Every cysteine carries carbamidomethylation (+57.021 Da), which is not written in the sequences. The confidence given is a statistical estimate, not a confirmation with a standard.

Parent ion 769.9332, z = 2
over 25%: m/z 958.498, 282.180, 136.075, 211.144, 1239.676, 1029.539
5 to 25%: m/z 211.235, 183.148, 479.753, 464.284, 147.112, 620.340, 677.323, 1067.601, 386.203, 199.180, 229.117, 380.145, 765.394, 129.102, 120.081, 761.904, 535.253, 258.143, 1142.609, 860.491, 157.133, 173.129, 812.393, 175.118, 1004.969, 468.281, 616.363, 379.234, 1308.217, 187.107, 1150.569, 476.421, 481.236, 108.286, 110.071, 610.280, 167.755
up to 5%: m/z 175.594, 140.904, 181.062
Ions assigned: y1 147.112; y4 535.253; y6 677.323; y9 958.498; y9^2 479.753; y10 1029.539; y11 1142.609; y12 1239.676; y12^2 620.340; b2 187.107; y1-18 129.102; b3-18 282.180; b4-18 379.234; internal-LP-28 183.148; internal-LP 211.144; internal-EV 229.117
Plausible peptides:
  VSLPLAPALAACEVK [confident]
Elemental formula: C69H119N17O20S
Error: -1.3 ppm
Backbone bonds with an ion: 8 of 14
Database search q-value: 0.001
Precursor neutral mass: 1537.852 Da
Order not shown by the fragments: V1-S2, P7-L9, C12-V14

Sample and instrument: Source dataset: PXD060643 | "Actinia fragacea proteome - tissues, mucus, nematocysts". Sample from Actinia fragacea. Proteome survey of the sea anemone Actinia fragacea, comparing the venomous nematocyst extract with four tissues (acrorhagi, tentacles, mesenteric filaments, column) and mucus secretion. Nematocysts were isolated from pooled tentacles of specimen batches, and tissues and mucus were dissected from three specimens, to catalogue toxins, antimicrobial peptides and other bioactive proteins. Sample conditions: material: nematocysts; extract: SDT buffer protein extract, trypsin digest. Digest: trypsin. Data acquired on Q Exactive HF.